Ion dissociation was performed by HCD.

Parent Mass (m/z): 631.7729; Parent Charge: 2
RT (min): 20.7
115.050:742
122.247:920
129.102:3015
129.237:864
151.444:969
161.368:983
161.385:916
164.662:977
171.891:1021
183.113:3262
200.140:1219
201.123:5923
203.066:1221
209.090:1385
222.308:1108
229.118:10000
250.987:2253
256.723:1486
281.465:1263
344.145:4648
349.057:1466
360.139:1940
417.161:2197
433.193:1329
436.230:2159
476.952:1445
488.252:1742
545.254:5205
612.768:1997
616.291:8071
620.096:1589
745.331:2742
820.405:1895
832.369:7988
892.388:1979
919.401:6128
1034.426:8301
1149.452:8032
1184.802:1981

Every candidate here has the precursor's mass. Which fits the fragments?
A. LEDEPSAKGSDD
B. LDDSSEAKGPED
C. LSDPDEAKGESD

Answer: B

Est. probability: 0.99
Fragment annotation: 229.118 b2 | 1034.426 y10 | 616.291 y6 | 1149.452 y11 | 832.369 y8 | 919.401 y9 | 201.123 a2 | 545.254 y5 | 344.145 b3 | 745.331 y7 | 417.161 y4 | 360.139 y3 | 203.066 int DS | 200.140 int AK